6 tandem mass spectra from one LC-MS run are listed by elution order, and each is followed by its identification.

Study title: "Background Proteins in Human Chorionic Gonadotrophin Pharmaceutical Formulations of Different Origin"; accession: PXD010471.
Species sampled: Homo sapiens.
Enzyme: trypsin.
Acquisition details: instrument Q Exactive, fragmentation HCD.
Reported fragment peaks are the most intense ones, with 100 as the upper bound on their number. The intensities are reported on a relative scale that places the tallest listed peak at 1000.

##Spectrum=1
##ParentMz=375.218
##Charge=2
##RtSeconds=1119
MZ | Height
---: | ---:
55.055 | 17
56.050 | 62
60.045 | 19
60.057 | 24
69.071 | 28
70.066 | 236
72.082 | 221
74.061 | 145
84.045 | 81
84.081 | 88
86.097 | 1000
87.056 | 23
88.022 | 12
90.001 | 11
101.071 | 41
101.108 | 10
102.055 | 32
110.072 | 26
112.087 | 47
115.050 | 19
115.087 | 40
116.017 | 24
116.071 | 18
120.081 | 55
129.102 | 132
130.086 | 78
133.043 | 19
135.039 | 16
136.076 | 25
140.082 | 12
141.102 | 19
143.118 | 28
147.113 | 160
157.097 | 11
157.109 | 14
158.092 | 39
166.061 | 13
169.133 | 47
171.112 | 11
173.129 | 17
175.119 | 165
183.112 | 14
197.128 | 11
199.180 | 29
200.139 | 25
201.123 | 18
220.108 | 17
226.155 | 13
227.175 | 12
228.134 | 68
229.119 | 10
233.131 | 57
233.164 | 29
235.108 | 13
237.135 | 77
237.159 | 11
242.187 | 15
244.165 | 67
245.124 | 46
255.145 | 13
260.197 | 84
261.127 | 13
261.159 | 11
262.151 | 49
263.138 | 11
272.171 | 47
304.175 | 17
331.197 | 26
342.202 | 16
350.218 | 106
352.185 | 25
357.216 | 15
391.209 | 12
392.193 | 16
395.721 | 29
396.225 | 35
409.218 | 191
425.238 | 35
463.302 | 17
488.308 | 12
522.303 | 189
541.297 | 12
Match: GGILFSR 0.95
Molecular formula: C34H56N10O9
Monoisotopic mass: 748.4232 Da
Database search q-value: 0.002
Protein's organism: Homo sapiens
Residues the ladder does not order: none
Ions assigned: 60.045 [Imm-S]; 86.097 [Imm-L/I]; 87.056 [a_2]; 112.087 [Imm-R-NH3]; 115.050 [b_2]; 120.081 [Imm-F]; 143.118 [internal-GI-CO]; 157.109 [y_1-H2O]; 158.092 [y_1-NH3]; 171.112 [internal-GI]; 175.119 [y_1]; 199.180 [internal-IL-CO]; 200.139 [a_3]; 227.175 [internal-IL]; 228.134 [b_3]; 233.164 [internal-LF-CO]; 235.108 [internal-FS]; 245.124 [y_2-NH3]; 261.159 [internal-LF]; 262.151 [y_2]; 391.209 [y_3-H2O]; 392.193 [y_3-NH3]; 409.218 [y_3]; 522.303 [y_4]

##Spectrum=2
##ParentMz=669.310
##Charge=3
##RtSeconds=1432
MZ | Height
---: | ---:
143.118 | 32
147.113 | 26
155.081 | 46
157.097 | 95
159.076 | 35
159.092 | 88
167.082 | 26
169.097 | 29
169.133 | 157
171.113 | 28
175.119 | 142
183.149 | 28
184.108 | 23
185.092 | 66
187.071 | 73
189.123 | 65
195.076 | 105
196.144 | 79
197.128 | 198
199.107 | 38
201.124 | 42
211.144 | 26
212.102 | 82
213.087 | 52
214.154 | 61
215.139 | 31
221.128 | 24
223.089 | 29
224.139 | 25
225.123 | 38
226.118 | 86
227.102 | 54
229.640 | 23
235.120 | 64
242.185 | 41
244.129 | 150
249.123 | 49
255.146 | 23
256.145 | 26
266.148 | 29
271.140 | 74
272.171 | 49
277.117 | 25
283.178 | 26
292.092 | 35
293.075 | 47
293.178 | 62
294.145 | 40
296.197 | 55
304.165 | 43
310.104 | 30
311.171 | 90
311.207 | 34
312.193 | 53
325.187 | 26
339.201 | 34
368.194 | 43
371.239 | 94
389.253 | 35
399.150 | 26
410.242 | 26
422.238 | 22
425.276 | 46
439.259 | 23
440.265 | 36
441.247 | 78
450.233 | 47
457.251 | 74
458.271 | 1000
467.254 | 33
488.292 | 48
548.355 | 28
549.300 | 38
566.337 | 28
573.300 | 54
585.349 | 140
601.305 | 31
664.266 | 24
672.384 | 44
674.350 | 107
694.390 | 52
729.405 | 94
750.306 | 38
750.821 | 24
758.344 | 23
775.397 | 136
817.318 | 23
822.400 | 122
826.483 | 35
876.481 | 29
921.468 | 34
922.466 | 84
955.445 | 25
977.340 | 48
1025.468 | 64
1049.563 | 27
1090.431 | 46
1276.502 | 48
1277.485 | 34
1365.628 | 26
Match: NPDADKGPWCFTTDPSVR 0.99
Molecular formula: C87H128N24O29S
Monoisotopic mass: 2004.9000 Da
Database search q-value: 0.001
Protein's organism: Homo sapiens
Residues the ladder does not order: N1-P2, D3-K6, G7-W9, P15-V17
Ions assigned: 159.092 [Imm-W]; 175.119 [y_1]; 184.108 [a_2]; 195.076 [b_2-NH3]; 212.102 [b_2]; 221.128 [y_4-NH3++]; 229.640 [y_4++]; 283.178 [internal-KGP]; 310.104 [b_3-NH3]; 399.150 [internal-PDAD]; 440.265 [y_4-H2O]; 441.247 [y_4-NH3]; 458.271 [y_4]; 573.300 [y_5]; 674.350 [y_6]; 775.397 [y_7]; 922.466 [y_8]; 1025.468 [y_9]; 1365.628 [y_12]

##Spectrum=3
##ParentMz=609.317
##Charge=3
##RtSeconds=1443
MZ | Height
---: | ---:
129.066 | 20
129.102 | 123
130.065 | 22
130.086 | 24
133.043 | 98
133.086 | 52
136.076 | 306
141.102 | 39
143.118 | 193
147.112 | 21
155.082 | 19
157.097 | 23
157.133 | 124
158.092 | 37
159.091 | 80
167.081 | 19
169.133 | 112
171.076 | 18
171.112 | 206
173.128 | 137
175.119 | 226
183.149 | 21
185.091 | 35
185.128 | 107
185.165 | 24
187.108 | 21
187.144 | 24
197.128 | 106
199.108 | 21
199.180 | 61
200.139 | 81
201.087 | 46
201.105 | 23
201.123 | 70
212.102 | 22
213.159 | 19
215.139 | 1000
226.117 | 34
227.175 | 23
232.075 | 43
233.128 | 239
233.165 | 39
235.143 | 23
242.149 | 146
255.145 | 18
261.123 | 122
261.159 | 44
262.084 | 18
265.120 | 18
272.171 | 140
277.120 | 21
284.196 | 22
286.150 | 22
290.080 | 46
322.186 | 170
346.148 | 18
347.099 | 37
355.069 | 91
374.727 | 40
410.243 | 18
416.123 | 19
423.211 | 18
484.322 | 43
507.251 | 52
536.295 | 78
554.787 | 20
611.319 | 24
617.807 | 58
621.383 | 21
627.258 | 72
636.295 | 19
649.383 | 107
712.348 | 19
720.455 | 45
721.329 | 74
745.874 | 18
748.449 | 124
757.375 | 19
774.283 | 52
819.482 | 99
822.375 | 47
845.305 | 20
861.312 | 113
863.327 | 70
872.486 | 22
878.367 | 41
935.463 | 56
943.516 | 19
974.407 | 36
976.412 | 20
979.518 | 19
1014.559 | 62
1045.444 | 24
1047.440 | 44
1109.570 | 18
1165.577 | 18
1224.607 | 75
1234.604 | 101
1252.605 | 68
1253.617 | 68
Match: ERHIIVAC(+57.02)EGSPYVPV 0.99
Molecular formula: C81H128N22O24S
Monoisotopic mass: 1824.9193 Da
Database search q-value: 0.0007
Protein's organism: Homo sapiens
Peptide ends: one end was not made by the enzyme
Residues the ladder does not order: E1-R2, P12-V14, P15-V16
Ions assigned: 133.043 [Imm-C(cam)]; 136.076 [Imm-Y]; 197.128 [y_2-H2O]; 215.139 [y_2]; 284.196 [internal-IVA]; 286.150 [b_2]; 347.099 [internal-C(+57.02)EG]; 374.727 [b_6++]; 410.243 [b_7++]; 423.211 [b_3]; 536.295 [b_4]; 554.787 [b_9++]; 617.807 [b_11-H2O++]; 621.383 [a_5]; 649.383 [b_5]; 720.455 [a_6]; 748.449 [b_6]; 819.482 [b_7]; 979.518 [b_8]; 1165.577 [b_10]; 1234.604 [b_11-H2O]; 1252.605 [b_11]; 1253.617 [b_11 isotope]

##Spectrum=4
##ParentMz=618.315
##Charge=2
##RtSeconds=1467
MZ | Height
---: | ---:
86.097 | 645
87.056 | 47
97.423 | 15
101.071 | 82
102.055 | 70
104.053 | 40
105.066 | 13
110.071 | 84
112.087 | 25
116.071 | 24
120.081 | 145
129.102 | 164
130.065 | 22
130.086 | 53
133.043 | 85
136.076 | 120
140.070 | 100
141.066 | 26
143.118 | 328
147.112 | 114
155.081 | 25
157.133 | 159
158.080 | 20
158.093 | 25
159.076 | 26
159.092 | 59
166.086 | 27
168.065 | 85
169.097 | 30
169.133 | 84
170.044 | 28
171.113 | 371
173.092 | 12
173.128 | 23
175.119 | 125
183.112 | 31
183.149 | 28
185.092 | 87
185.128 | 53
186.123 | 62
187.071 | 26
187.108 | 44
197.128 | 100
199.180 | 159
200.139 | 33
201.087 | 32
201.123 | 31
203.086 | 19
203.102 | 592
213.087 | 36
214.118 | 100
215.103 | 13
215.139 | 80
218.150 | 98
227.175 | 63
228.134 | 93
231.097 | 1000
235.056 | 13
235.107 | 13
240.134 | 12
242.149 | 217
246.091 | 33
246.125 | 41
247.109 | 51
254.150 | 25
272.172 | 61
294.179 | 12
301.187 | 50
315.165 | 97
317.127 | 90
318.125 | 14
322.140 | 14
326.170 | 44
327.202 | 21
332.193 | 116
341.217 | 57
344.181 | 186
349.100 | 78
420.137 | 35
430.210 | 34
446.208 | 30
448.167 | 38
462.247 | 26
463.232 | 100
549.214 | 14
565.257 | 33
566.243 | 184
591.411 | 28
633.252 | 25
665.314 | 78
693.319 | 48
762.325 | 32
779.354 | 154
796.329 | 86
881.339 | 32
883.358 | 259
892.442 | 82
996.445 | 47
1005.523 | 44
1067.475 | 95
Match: TELLNVCMNAK 0.99
Molecular formula: C51H90N14O17S2
Monoisotopic mass: 1234.6050 Da
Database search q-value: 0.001
Protein's organism: Homo sapiens
Residues the ladder does not order: T1-E2
Ions assigned: 86.097 [Imm-L/I]; 87.056 [Imm-N]; 102.055 [Imm-E]; 104.053 [Imm-M]; 129.102 [y_1-H2O]; 130.086 [y_1-NH3]; 147.112 [y_1]; 186.123 [internal-NV-CO]; 199.180 [internal-LL-CO]; 200.139 [y_2-H2O]; 201.123 [y_2-NH3]; 203.086 [internal-VC]; 203.102 [a_2]; 213.087 [b_2-H2O]; 214.118 [internal-NV]; 218.150 [y_2]; 227.175 [internal-LL]; 228.134 [internal-LN]; 231.097 [b_2]; 235.056 [internal-CM]; 246.091 [internal-MN]; 315.165 [y_3-NH3]; 317.127 [internal-NVC]; 326.170 [b_3-H2O]; 327.202 [internal-LNV]; 332.193 [y_3]; 341.217 [internal-LLN]; 344.181 [b_3]; 349.100 [internal-CMN]; 420.137 [internal-CMNA]; 430.210 [internal-LNVC]; 446.208 [y_4-NH3]; 448.167 [internal-NVCM]; 463.232 [y_4]; 549.214 [y_5-NH3]; 566.243 [y_5]; 665.314 [y_6]; 762.325 [y_7-NH3]; 779.354 [y_7]; 892.442 [y_8]; 1005.523 [y_9]

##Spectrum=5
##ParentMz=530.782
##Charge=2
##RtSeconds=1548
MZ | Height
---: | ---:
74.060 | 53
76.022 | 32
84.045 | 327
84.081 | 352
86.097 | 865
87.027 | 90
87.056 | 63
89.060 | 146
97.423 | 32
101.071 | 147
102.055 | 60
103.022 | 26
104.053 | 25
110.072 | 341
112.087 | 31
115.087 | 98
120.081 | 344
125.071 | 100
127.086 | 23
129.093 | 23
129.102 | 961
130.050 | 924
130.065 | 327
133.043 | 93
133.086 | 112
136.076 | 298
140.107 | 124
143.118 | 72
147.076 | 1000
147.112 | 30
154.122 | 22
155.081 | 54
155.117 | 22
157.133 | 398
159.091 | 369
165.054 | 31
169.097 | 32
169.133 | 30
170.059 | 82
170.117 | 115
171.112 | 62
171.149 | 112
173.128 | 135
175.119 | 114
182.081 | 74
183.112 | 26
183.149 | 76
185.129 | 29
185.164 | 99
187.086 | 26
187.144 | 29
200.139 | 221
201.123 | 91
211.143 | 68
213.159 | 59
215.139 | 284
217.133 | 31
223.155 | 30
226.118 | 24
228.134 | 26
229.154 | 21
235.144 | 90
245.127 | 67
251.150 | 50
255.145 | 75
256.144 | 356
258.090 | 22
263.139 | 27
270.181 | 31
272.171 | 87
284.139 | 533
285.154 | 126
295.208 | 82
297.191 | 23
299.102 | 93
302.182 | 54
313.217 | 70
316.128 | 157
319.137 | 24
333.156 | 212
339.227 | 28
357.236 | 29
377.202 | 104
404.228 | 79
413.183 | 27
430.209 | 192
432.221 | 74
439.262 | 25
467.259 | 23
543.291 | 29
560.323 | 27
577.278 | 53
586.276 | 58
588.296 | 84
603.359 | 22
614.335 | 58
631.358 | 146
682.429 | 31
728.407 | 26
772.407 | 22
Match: AKLGNFPWQ 0.98
Molecular formula: C51H73N13O12
Monoisotopic mass: 1059.5502 Da
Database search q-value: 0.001
Protein's organism: Homo sapiens
Peptide ends: one end was not made by the enzyme
Residues the ladder does not order: A1-K2, L3-N5
Ions assigned: 84.045 [Imm-Q-NH3]; 84.081 [Imm-K-NH3]; 86.097 [Imm-L/I]; 87.056 [Imm-N]; 101.071 [Imm-Q]; 120.081 [Imm-F]; 130.050 [y_1-NH3]; 147.076 [y_1]; 159.091 [Imm-W]; 183.112 [b_2-NH3]; 200.139 [b_2]; 285.154 [internal-LGN]; 316.128 [y_2-NH3]; 333.156 [y_2]; 413.183 [y_3-NH3]; 430.209 [y_3]; 432.221 [internal-LGNF]; 467.259 [b_5-NH3]; 577.278 [y_4]; 603.359 [a_6]; 614.335 [b_6-NH3]; 631.358 [b_6]; 728.407 [b_7]

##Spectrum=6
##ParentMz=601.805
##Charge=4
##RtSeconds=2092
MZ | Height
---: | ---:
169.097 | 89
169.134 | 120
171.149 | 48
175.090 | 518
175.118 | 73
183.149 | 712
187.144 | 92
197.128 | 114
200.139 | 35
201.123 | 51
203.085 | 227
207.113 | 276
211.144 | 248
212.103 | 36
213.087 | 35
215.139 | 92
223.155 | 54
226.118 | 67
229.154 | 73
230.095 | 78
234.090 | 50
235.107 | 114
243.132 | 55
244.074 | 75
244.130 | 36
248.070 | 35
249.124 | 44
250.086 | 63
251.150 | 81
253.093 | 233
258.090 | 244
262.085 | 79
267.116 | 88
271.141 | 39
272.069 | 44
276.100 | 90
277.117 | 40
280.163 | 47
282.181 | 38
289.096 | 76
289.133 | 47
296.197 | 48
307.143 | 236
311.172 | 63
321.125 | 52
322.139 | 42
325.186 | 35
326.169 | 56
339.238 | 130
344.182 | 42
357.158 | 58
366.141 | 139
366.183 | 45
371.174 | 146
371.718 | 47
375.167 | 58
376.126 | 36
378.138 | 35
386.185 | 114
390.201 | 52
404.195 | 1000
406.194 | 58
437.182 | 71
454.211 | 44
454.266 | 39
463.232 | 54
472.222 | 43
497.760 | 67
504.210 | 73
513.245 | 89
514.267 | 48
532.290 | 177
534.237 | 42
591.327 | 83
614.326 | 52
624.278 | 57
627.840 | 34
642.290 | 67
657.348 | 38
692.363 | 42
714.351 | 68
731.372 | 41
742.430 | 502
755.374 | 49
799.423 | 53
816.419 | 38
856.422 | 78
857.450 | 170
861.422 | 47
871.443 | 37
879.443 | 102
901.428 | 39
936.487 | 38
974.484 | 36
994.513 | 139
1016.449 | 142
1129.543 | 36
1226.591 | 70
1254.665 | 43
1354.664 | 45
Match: AMYAPIC(+57.02)TLEFLHDPIKPC(+57.02)K 0.99
Molecular formula: C109H170N26O29S3
Monoisotopic mass: 2403.1789 Da
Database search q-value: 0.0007
Protein's organism: Homo sapiens
Peptide ends: one end was not made by the enzyme
Residues the ladder does not order: A1-M2, Y3-A4, T8-L9, F11-L12, P15-I16
Ions assigned: 175.090 [a_2]; 203.085 [b_2]; 282.181 [internal-API]; 289.133 [y_2-H2O]; 307.143 [y_2]; 326.169 [internal-DPI]; 339.238 [internal-PIK]; 344.182 [internal-TLE]; 357.158 [internal-IC(+57.02)T-H2O]; 371.174 [internal-PIC(+57.02)]; 371.718 [y_6++]; 375.167 [internal-IC(+57.02)T]; 386.185 [y_3-H2O]; 390.201 [internal-LEF]; 404.195 [y_3]; 437.182 [b_4]; 454.266 [internal-DPIK]; 463.232 [internal-LHDP]; 472.222 [internal-PIC(+57.02)T]; 497.760 [y_8++]; 504.210 [internal-C(+57.02)TLE]; 513.245 [internal-FLHD]; 532.290 [y_4]; 534.237 [b_5]; 627.840 [y_10++]; 692.363 [y_11++]; 714.351 [internal-PIC(+57.02)TLE]; 742.430 [y_6]; 799.423 [y_13++]; 857.450 [y_7]; 879.443 [y_14++]; 994.513 [y_8]; 1129.543 [b_19++]; 1254.665 [y_10]